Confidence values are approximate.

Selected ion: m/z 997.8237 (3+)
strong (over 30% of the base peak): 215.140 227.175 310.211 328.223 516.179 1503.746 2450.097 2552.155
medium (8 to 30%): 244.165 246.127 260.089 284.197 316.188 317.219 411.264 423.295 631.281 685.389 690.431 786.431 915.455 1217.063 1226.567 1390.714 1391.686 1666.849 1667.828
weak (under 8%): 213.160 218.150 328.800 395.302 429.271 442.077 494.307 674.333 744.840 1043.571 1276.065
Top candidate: ILTLTDEDNFYYLTMDKETPAAEVAK
Confidence: almost certain
Other contenders: none
Molecular formula: C134H207N29O46S
Monoisotopic mass: 2990.4471 Da
Mass error: +0.7 ppm
Backbone bonds with an ion: 12 of 25
Source protein: Uncharacterized protein (NVIE_016450, A0A060HRW0)
Residues: 95-120
Organism: Nitrososphaera viennensis
Neutral mass: 2990.449 Da
Order not shown by the fragments: D6-E7, D8-F10, L13-D16, K17-T19, P20-E23, A25-K26
Assigned peaks: {"int. LT": 215.140, "y_2": 218.150, "b_2": 227.175, "b_3-H2O": 310.211, "int. TLT": 316.188, "y_3": 317.219, "b_3": 328.223, "b_4-H2O": 423.295, "int. LTLT": 429.271, "y_7": 685.389, "b_7": 786.431, "y_16^2": 915.455, "y_10": 1043.571, "y_21-NH3^2": 1217.063, "y_22^2": 1276.065, "y_14": 1503.746, "y_15": 1666.849, "y_21": 2450.097}

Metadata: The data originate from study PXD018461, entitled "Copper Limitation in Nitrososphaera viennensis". Sample species: Nitrososphaera viennensis EN76. Experimental condition: strain: EN76; material: cells; treatment: copper limitation (TETA chelator); time: 13 days; extract: TRIzol protein extract. The peptides result from digestion with trypsin. Instrument for these spectra: Q Exactive Plus. Charge deconvolution was applied to those fragments whose charge was readable.